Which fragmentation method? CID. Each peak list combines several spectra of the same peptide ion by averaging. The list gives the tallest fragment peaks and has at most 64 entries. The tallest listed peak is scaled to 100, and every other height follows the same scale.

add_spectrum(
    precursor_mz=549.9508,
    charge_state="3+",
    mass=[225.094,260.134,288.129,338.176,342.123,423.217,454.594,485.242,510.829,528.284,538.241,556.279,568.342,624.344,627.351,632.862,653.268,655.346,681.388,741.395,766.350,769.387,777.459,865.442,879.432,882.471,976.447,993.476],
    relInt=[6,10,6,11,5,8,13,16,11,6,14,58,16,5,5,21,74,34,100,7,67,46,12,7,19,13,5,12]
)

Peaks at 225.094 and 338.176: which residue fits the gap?
The distance between the peaks is 113.082, which fits the residue mass of leucine or isoleucine (L/I), 113.084.

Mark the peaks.
y3 +FEK at 423.217 | y4 +D at 538.241 | y5 +D at 653.268 | y6 +L at 766.350 | y7 +L at 879.432 | y8 +N at 993.476 | b2 +SH at 225.094 | b3 +I at 338.176 | b4 +F at 485.242 | b5 +A at 556.279 | b6 +V at 655.346 | b7 +N at 769.387 | b8 +L at 882.471 | y8-NH3 at 976.447 | b8-NH3 at 865.442 | a5 at 528.284 | a6 at 627.351 | a7 at 741.395

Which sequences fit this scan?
{"SHIFAVNLLDDFEK": "99%"}

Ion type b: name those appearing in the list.
b2, b3, b4, b5, b6, b7 and b8.

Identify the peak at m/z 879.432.
m/z 879.432 represents y7, namely the last 7 residues (LLDDFEK), charge 1+.